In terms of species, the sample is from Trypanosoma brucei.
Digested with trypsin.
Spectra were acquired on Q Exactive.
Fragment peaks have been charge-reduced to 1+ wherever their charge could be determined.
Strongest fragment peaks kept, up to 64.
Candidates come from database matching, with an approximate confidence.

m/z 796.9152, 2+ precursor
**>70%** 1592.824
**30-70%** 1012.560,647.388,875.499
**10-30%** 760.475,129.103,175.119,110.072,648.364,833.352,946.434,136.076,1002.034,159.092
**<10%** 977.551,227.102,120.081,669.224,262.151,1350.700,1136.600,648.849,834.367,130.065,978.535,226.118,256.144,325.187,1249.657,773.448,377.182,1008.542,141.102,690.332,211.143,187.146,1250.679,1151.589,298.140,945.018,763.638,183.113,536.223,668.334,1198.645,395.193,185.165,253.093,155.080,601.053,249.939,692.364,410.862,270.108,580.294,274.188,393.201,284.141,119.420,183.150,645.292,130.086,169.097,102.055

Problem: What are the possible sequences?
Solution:
#1 (-17.03)-QVSPWHDIPLYVR	confident, 99%

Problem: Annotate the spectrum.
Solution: H immonium 110.07, Y immonium 136.08, W immonium 159.09, y1 175.12, a2 183.11, internal IP-CO 183.15, internal IP 211.14, internal HD 253.09, internal PW-CO 256.14, y2 274.19, internal PW 284.14, b3 298.14, b4-H2O 377.18, b4 395.19, internal PWHD 536.22, y5 647.39, y6 760.48, b7 833.35, y7 875.50, b8 946.43, y8 1012.56, y9 1198.65, prec 1592.82